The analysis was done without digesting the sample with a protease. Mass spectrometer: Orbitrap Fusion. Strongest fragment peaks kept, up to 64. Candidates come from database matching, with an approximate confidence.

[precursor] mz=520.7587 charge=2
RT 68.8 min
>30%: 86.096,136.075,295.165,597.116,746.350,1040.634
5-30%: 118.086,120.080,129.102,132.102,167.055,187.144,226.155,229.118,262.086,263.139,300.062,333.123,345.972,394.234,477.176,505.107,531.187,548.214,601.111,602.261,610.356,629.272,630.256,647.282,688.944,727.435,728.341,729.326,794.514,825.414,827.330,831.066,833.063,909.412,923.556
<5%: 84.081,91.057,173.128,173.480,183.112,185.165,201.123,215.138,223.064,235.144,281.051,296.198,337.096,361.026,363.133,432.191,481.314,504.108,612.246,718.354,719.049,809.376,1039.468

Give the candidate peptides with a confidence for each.
SQM[Oxidation]NAVVYL, probability 99%

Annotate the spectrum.
  132.10 y1+
  295.17 y2+
  394.23 y3+
  825.41 y7+
  363.13 b3+
  477.18 b4+
  548.21 b5+
  647.28 b6+
  746.35 b7+
  909.41 b8+
  531.19 b5-NH3+
  629.27 b6-H2O+
  630.26 b6-NH3+
  728.34 b7-H2O+
  729.33 b7-NH3+
  718.35 a7+
  235.14 internal VY-CO
  262.09 internal M[Oxidation]N
  263.14 internal VY
  333.12 internal M[Oxidation]NA
  432.19 internal M[Oxidation]NAV
  86.10 immonium L/I
  136.08 immonium Y

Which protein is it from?
Chromodomain-helicase-DNA-binding protein 1 (CHD1, O14646), residues 554 to 562.

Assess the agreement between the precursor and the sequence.
The calculated m/z comes out at 520.7577, for an error of +1.9 ppm.

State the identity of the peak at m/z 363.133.
Ion: b3+. m/z: 363.133. Corresponds to the first 3 residues (SQM), charge 1+.